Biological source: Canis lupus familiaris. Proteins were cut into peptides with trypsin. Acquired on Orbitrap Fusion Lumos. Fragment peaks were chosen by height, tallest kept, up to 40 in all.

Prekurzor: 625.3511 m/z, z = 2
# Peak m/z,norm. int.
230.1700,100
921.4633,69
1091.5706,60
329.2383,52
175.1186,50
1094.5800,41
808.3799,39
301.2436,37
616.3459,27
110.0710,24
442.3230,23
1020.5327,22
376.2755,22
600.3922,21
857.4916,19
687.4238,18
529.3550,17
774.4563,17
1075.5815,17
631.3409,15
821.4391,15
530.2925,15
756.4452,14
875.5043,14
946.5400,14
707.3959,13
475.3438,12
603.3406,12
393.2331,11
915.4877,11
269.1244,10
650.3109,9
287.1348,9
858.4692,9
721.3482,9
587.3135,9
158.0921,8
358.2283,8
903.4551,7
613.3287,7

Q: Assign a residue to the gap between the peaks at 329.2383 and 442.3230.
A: The gap equals 113.0847 and corresponds to leucine or isoleucine (L/I), which has a residue mass of 113.0841.

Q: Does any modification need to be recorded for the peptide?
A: Yes - a TMT 6/10/11-plex tag on the N-terminus.

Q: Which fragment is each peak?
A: y1+ +R at 175.1186 | y6+ at 650.3109 | y7+ +A at 721.3482 | y8+ +S at 808.3799 | y9+ +L at 921.4633 | b1+ +[TMT6plex]-V at 329.2383 | b2+ +L at 442.3230 | b3+ +S at 529.3550 | b4+ +A at 600.3922 | b5+ +S at 687.4238 | b6+ +S at 774.4563 | b7+ +T at 875.5043 | b8+ +A at 946.5400 | b9+ +E at 1075.5815 | y1-NH3+ at 158.0921 | y2-NH3+ at 287.1348 | y9-H2O+ at 903.4551 | b6-H2O+ at 756.4452 | b7-H2O+ at 857.4916 | a1+ at 301.2436 | precursor-H2O++ at 616.3459 | cleaved tag at 230.1700

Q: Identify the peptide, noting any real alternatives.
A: [TMT6plex]-VLSASSTAER (prob. 99%)

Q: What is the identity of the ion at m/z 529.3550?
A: The peak at m/z 529.3550 comes from b3+, that is, the first 3 residues (VLS), charge 1+.

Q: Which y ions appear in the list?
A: y1, y6, y7, y8 and y9.

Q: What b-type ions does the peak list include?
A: b1, b2, b3, b4, b5, b6, b7, b8 and b9.

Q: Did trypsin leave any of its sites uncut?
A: Zero.